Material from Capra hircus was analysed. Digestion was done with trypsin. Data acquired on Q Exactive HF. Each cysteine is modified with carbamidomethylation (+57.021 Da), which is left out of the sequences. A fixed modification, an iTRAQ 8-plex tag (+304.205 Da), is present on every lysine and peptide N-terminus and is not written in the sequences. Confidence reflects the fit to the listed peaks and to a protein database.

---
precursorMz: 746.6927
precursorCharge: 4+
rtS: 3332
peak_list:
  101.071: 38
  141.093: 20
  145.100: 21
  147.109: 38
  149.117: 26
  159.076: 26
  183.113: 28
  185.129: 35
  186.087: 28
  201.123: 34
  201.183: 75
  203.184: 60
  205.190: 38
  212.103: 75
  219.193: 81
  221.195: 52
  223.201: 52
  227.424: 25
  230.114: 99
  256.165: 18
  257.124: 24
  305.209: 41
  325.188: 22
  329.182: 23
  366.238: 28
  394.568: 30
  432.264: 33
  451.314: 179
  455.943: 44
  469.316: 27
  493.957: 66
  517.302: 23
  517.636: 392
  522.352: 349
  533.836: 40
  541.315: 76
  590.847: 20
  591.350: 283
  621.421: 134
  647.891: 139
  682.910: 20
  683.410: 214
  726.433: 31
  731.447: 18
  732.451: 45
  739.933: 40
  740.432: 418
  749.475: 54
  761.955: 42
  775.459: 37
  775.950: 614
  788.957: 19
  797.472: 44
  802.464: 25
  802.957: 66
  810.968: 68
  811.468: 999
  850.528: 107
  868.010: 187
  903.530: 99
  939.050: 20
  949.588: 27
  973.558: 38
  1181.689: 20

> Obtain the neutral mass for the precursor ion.
Mass (neutral) 2982.742 Da, computed as (m/z − 1.00728) × 4.

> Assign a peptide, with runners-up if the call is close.
1. SKLEDIANAALAASAVTQVAK - confident, 99%

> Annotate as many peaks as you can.
451.31 = y1, 522.35 = y2, 621.42 = y3, 749.48 = y4, 850.53 = y5, 949.59 = y6, 469.32 = b3++, 533.84 = b4++, 1181.69 = b5, 591.35 = b5++, 647.89 = b6++, 683.41 = b7++, 740.43 = b8++, 775.95 = b9++, 811.47 = b10++, 868.01 = b11++, 903.53 = b12++, 939.05 = b13++, 732.45 = y4-NH3, 802.46 = b10-H2O++, 802.96 = b10-NH3++, 973.56 = b14-H2O++, 159.08 = int. AS, 183.11 = int. VT-H2O, 185.13 = int. IA, 186.09 = int. AN, 201.12 = int. VT, 212.10 = int. TQ-H2O, 230.11 = int. TQ, 256.17 = int. AAL, 257.12 = int. ANA, 329.18 = int. VTQ, 101.07 = Q immonium, 305.21 = intact tag

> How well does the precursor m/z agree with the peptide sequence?
-2.2 ppm, based on a calculated m/z of 746.6943.

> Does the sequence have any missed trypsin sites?
The count is 1, after K2.